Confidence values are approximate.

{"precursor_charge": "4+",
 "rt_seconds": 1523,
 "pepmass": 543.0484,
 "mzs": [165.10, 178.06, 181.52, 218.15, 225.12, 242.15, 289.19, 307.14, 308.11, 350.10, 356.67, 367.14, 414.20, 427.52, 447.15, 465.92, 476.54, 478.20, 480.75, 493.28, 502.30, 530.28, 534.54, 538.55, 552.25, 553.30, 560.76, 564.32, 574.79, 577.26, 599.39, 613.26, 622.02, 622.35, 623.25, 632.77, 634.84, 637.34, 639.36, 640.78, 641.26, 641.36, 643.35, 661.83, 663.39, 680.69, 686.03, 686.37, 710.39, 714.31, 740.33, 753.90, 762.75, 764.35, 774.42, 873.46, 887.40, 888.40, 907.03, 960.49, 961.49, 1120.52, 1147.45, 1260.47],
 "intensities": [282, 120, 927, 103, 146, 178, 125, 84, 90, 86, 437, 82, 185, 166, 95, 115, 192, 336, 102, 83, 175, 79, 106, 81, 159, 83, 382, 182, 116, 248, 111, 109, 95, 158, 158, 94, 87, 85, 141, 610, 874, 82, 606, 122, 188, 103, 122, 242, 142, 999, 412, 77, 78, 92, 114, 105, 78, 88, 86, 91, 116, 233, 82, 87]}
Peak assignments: 493.28 [y4], 564.32 [y5], 663.39 [y6], 661.83 [y12^2+], 643.35 [y18^3+], 686.03 [y19^3+], 242.15 [b2], 753.90 [b14^2+], 599.39 [y6-64], 774.42 [y7-17], 225.12 [b2-17], 538.55 [precursor-18^4+], 686.37 [y19^3+ isotope]
Peptide: LQGGLHKLDETSVQVAAM[Oxidation]KK
Conf.: fairly high, 90%
Other contenders: none
Modifications: oxidation on M18; Monoisotopic mass: 2168.1623 Da; Precursor error: +1.0 ppm; Share of listed intensity explained: 18%; Protein's organism: Chlamydomonas reinhardtii
Likely co-fragmented peptide: KSDM[Oxidation]YVFC[Carbamidomethyl]C[Carbamidomethyl]SYAHNVAAK (4+), giving 218.15 [y2], 289.19 [y3], 478.20 [b4], 502.30 [y5], 639.36 [y6], 641.26 [b5], 710.39 [y7], 740.33 [b6], 873.46 [y8], 887.40 [b7], 960.49 [y9], 1120.52 [y10]

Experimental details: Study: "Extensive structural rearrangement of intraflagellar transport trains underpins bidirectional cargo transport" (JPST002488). Source species: Chlamydomonas reinhardtii. Conditions of this sample: strain: CC-4422 (dhc1b-3, mt+); genotype: dhc1b-3 temperature-sensitive dynein-2 heavy chain mutant; material: cilia; treatment: 34 °C for 10 hours, in situ DSSO cross-linking; medium: Tris-acetate-phosphate (TAP); extract: DSSO cross-linked peptides, size exclusion chromatography fraction; fraction: SEC C4. Proteins were cut into peptides with trypsin. The measurements were made on Orbitrap Eclipse.